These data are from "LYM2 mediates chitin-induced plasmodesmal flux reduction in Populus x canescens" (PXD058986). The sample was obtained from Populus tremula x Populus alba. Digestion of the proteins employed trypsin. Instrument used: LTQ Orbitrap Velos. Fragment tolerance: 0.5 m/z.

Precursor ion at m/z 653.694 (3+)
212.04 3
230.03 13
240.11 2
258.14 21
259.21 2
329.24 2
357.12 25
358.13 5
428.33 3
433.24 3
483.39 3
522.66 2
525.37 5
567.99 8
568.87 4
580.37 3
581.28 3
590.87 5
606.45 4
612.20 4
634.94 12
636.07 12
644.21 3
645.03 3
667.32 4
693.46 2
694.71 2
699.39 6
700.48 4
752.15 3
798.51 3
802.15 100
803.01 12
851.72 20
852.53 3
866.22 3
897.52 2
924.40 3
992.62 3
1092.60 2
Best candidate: [Carbamidomethyl]-SLVPVVSKPASGLSFGNSR (35%)
Assignments:
ion	m/z
y4	433.24
y5	580.37
y6	667.32
y9	924.40
y11	1092.60
y16²⁺	802.15
y17²⁺	851.72
b2	258.14
b3	357.12
b2-H2O	240.11
a2	230.03
a3	329.24
a5	525.37